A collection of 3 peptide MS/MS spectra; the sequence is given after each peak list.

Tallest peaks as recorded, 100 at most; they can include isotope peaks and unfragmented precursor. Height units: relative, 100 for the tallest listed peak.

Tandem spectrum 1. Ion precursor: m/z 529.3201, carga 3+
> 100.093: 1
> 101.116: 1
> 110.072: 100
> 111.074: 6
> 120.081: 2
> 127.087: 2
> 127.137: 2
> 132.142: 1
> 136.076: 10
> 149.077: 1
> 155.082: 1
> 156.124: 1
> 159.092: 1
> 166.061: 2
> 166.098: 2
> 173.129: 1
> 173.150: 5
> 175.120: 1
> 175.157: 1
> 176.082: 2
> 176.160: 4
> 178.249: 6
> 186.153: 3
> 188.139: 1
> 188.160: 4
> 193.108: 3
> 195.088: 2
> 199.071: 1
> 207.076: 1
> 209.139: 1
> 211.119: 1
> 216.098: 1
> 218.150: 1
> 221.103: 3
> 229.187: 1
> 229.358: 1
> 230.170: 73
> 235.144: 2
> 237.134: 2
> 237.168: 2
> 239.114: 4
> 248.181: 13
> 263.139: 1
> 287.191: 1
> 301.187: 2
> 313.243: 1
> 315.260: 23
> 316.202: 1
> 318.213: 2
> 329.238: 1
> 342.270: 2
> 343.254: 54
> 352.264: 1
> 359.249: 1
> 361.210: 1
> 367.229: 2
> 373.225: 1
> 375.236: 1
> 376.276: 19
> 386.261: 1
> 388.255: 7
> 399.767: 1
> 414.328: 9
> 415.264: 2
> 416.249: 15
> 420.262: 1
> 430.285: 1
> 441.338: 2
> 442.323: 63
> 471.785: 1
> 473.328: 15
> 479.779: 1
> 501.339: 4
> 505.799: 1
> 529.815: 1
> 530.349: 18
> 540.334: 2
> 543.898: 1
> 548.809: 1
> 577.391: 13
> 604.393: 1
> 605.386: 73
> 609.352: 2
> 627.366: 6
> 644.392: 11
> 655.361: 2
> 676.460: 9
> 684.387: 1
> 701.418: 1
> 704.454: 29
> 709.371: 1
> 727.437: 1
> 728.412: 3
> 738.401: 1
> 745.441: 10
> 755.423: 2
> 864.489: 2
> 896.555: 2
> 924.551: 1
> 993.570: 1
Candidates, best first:
1. [TMT6plex]-LVYVHTNGPK[TMT6plex], 0.99
Assigned peaks:
y1+ 376.28
y2+ 473.33
y2++ 237.17
y4+ 644.39
y5+ 745.44
y5++ 373.23
b1+ 343.25
b2+ 442.32
b3+ 605.39
b4+ 704.45
b6++ 471.79
y1-NH3+ 359.25
y4-NH3+ 627.37
y5-H2O+ 727.44
y5-NH3+ 728.41
y6-H2O+ 864.49
b6-H2O+ 924.55
b8-NH3++ 548.81
a1+ 315.26
a2+ 414.33
a3+ 577.39
a4+ 676.46
int. GP-CO 127.09
int. GP 155.08
int. VH-CO 209.14
int. HT-CO 211.12
int. TN 216.10
int. HT-H2O 221.10
int. VY-CO 235.14
int. VH 237.13
int. HT 239.11
int. VY 263.14
Imm-H 110.07
Imm-Y 136.08
cleaved tag 230.17
reporter 127.14
Imm-H isotope 111.07

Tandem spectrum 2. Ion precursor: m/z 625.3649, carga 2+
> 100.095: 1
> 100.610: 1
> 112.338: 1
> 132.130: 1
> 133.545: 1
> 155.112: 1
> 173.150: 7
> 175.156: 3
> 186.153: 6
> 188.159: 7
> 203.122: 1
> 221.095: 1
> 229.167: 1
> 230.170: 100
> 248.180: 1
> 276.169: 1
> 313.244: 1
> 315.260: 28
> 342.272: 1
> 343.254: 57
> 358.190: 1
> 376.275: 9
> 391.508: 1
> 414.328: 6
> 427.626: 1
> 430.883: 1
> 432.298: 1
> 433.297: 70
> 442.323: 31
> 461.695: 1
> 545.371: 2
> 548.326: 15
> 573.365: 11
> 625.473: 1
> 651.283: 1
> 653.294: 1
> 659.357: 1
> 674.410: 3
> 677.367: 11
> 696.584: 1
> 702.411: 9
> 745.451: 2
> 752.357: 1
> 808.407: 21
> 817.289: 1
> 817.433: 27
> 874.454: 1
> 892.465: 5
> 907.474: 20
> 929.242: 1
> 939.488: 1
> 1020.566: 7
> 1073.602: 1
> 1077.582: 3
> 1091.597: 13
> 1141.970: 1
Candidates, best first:
1. [TMT6plex]-LVMEDGK[TMT6plex], 0.99
Assigned peaks:
y1+ 376.28
y2+ 433.30
y3+ 548.33
y4+ 677.37
y5+ 808.41
y6+ 907.47
b1+ 343.25
b2+ 442.32
b3+ 573.37
b4+ 702.41
b5+ 817.43
b6+ 874.45
y4-H2O+ 659.36
a1+ 315.26
a2+ 414.33
a3+ 545.37
a4+ 674.41
cleaved tag 230.17

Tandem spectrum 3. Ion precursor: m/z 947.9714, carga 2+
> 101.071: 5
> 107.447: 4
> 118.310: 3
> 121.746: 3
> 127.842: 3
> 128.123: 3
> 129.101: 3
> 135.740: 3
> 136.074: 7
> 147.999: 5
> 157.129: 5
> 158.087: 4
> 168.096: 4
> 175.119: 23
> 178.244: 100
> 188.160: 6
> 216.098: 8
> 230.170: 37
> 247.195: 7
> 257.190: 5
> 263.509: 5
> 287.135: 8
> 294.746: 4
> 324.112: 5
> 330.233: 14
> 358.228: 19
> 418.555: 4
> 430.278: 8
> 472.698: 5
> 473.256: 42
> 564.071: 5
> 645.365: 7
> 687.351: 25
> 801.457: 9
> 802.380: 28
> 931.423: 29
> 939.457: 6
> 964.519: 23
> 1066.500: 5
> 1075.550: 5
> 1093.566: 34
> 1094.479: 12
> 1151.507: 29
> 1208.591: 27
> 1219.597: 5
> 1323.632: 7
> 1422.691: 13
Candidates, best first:
1. [TMT6plex]-QDVDDEYGVSQALAR, 0.99
Assigned peaks:
y1+ 175.12
y4+ 430.28
y6+ 645.37
y8+ 801.46
y9+ 964.52
y10+ 1093.57
y11+ 1208.59
y12+ 1323.63
y13+ 1422.69
b1+ 358.23
b2+ 473.26
b4+ 687.35
b5+ 802.38
b6+ 931.42
b7+ 1094.48
b8+ 1151.51
y10-H2O+ 1075.55
a1+ 330.23
p-NH3++ 939.46
int. SQ 216.10
int. SQA 287.14
Imm-Q 101.07
Imm-Y 136.07
cleaved tag 230.17
reporter 128.12

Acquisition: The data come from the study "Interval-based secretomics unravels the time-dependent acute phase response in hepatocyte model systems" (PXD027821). The sample was taken from Homo sapiens. Protease for the digest: trypsin. The mass spectrometer was Q Exactive.